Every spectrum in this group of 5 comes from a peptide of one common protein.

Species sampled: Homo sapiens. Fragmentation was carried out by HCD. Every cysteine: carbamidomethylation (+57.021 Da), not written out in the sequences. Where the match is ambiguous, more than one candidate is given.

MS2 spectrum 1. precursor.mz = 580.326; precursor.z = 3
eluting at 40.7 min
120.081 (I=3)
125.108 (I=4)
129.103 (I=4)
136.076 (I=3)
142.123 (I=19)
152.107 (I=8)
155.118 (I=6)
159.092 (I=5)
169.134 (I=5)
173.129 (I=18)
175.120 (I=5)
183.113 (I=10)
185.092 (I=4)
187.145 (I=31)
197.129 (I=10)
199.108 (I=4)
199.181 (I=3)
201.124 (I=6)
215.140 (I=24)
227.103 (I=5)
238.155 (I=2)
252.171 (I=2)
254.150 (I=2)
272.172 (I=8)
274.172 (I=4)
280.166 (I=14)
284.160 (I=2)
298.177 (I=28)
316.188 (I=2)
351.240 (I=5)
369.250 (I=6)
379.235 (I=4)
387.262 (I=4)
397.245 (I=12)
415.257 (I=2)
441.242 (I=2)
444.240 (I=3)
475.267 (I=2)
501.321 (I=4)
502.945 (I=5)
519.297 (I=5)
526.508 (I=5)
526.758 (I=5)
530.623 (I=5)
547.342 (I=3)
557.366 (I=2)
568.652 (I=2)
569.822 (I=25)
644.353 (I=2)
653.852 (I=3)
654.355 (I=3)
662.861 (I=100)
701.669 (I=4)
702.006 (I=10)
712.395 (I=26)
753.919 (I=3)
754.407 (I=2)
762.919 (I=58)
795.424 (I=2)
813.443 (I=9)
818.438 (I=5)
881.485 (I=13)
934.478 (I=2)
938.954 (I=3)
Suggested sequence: LTTVWTRPGPEVLNR, probability 99%
Fragment matches:
m/z 159.092: imm W
m/z 173.129: TV-CO internal
m/z 175.120: y1
m/z 183.113: TV-H2O internal
m/z 187.145: a2
m/z 197.129: b2-H2O
m/z 199.108: PE-CO internal
m/z 201.124: TV internal
m/z 215.140: b2
m/z 227.103: PE internal
m/z 298.177: b3-H2O
m/z 316.188: b3
m/z 387.262: a4
m/z 397.245: b4-H2O
m/z 415.257: b4
m/z 441.242: y8++
m/z 475.267: y12+++
m/z 519.297: y9++
m/z 569.822: y10++
m/z 653.852: y11-H2O++
m/z 654.355: y11-H2O++ M+1
m/z 662.861: y11++
m/z 712.395: y12++
m/z 753.919: y13-H2O++
m/z 754.407: y13-NH3++
m/z 762.919: y13++
m/z 813.443: y14++
m/z 881.485: y8

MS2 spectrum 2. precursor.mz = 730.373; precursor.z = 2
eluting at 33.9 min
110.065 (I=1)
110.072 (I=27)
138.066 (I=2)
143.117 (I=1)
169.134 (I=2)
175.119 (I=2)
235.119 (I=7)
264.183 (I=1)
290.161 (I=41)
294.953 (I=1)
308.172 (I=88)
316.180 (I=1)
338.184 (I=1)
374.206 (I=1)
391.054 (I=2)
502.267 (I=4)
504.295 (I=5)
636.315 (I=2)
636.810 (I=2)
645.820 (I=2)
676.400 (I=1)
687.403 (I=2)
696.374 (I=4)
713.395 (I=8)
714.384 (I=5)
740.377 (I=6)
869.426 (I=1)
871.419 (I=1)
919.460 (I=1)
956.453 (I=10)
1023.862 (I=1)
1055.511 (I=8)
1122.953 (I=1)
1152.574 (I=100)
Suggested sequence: AVHPVSEGTLMYR, probability 99%
Fragment matches:
m/z 110.072: imm H
m/z 143.117: a2
m/z 175.119: y1
m/z 235.119: HP internal
m/z 290.161: b3-H2O
m/z 308.172: b3
m/z 338.184: y2
m/z 504.295: b5
m/z 636.315: y11-H2O++
m/z 636.810: y11-NH3++
m/z 740.377: y6
m/z 869.426: y7
m/z 956.453: y8
m/z 1152.574: y10

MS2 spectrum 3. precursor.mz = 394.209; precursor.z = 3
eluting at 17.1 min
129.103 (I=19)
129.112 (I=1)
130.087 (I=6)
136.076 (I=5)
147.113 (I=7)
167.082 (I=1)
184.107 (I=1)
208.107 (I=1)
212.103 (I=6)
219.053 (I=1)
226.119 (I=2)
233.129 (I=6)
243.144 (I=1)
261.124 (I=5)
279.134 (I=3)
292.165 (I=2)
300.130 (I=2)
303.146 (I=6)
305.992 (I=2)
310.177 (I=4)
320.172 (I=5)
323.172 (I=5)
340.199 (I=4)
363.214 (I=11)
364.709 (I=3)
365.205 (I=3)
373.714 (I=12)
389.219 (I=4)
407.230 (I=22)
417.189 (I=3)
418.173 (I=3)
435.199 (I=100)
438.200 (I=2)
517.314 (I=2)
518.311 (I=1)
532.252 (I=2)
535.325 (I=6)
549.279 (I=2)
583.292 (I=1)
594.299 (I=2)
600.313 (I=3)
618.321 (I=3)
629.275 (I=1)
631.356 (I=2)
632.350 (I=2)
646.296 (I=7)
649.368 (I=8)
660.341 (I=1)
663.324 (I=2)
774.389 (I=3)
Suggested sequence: YRDPNKPYK, probability 99%
Fragment matches:
m/z 129.103: y1-H2O
m/z 130.087: y1-NH3
m/z 136.076: imm Y
m/z 147.113: y1
m/z 184.107: PN-CO internal
m/z 212.103: PN internal
m/z 233.129: PY-CO internal
m/z 243.144: NK internal
m/z 261.124: PY internal
m/z 292.165: y2-H2O
m/z 303.146: b2-NH3
m/z 310.177: y2
m/z 320.172: b2
m/z 340.199: PNK internal
m/z 365.205: y6-NH3++
m/z 373.714: y6++
m/z 389.219: y3-H2O
m/z 407.230: y3
m/z 417.189: b3-H2O
m/z 418.173: b3-NH3
m/z 435.199: b3
m/z 517.314: y4-H2O
m/z 532.252: b4
m/z 535.325: y4
m/z 600.313: PNKPY internal
m/z 629.275: b5-NH3
m/z 646.296: b5
m/z 649.368: y5
m/z 774.389: b6

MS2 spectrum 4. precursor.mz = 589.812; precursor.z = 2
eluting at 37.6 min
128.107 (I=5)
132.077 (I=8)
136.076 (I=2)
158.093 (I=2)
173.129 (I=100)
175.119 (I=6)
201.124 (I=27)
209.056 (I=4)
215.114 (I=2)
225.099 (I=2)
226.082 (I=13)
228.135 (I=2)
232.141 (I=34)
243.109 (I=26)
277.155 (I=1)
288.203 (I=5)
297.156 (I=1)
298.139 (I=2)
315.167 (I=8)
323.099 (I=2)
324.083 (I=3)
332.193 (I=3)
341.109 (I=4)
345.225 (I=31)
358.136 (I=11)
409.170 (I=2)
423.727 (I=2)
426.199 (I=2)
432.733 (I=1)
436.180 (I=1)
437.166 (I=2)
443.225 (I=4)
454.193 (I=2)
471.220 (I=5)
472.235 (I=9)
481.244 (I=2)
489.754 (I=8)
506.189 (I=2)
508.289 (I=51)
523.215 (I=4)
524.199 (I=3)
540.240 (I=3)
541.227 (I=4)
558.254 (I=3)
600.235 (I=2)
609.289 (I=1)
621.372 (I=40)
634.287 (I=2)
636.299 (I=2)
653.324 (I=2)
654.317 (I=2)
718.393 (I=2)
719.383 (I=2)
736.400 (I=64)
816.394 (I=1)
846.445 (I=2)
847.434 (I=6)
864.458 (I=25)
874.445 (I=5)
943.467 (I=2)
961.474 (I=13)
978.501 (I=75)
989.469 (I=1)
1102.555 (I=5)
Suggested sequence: SINQDLYLGR, probability 99%
Fragment matches:
m/z 136.076: imm Y
m/z 158.093: y1-NH3
m/z 173.129: a2
m/z 175.119: y1
m/z 201.124: b2
m/z 215.114: y2-NH3
m/z 228.135: IN internal
m/z 232.141: y2
m/z 243.109: NQ internal
m/z 277.155: LY internal
m/z 297.156: b3-H2O
m/z 298.139: b3-NH3
m/z 315.167: b3
m/z 345.225: y3
m/z 358.136: NQD internal
m/z 423.727: y7-H2O++
m/z 426.199: b4-NH3
m/z 432.733: y7++
m/z 443.225: b4
m/z 471.220: INQD internal
m/z 481.244: y8-NH3++
m/z 489.754: y8++
m/z 508.289: y4
m/z 540.240: b5-H2O
m/z 541.227: b5-NH3
m/z 558.254: b5
m/z 621.372: y5
m/z 653.324: b6-H2O
m/z 654.317: b6-NH3
m/z 718.393: y6-H2O
m/z 736.400: y6
m/z 816.394: b7-H2O
m/z 846.445: y7-H2O
m/z 847.434: y7-NH3
m/z 864.458: y7
m/z 961.474: y8-NH3
m/z 978.501: y8

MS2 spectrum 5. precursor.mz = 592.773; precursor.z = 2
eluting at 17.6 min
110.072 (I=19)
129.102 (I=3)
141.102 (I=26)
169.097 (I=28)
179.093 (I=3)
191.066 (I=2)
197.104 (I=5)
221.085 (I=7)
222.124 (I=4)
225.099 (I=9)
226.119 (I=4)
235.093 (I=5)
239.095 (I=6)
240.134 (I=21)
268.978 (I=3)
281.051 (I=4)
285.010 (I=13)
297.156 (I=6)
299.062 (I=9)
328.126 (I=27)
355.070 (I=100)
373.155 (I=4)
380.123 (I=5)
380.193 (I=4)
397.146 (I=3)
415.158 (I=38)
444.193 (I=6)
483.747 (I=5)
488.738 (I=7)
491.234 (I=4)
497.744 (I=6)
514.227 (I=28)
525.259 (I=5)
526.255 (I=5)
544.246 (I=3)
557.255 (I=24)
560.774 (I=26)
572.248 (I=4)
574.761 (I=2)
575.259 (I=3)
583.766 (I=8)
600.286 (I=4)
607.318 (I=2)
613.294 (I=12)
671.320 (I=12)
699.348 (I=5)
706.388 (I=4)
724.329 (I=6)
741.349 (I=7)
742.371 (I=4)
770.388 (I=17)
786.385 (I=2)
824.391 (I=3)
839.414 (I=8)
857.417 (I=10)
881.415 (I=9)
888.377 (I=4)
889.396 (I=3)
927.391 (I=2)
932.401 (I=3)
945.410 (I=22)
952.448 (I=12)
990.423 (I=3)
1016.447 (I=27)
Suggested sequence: APAGM[Oxidation]QVVSHGD, probability 99%
Fragment matches:
m/z 110.072: imm H
m/z 141.102: a2
m/z 169.097: b2
m/z 191.066: y2
m/z 197.104: SH-CO internal
m/z 222.124: b3-H2O
m/z 225.099: SH internal
m/z 226.119: PAG internal
m/z 240.134: b3
m/z 297.156: b4
m/z 328.126: y3
m/z 373.155: PAGM[Oxidation] internal
m/z 380.193: b5-CH4SO
m/z 397.146: y4-H2O
m/z 415.158: y4
m/z 444.193: b5
m/z 488.738: b10-H2O++
m/z 497.744: b10++
m/z 514.227: y5
m/z 526.255: b11++
m/z 557.255: y11++
m/z 560.774: precursor-CH4SO++
m/z 572.248: b6
m/z 583.766: precursor-H2O++
m/z 600.286: PAGM[Oxidation]QV internal
m/z 607.318: b7-CH4SO
m/z 613.294: y6
m/z 671.320: b7
m/z 706.388: b8-CH4SO
m/z 724.329: y7-NH3
m/z 741.349: y7
m/z 770.388: b8
m/z 824.391: y8-CH4SO
m/z 839.414: b9-H2O
m/z 857.417: b9
m/z 881.415: y9-CH4SO
m/z 927.391: y9-H2O
m/z 945.410: y9
m/z 952.448: y10-CH4SO
m/z 1016.447: y10

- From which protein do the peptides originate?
  Chondroitin sulfate glucuronyltransferase (CHPF2, Q9P2E5).

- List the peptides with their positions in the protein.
  YRDPNKPYK (76-84), APAGMQVVSHGD (142-153), SINQDLYLGR (200-209), AVHPVSEGTLMYR (304-316), LTTVWTRPGPEVLNR (592-606).

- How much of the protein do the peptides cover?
  8% coverage, from 59 of 772 residues.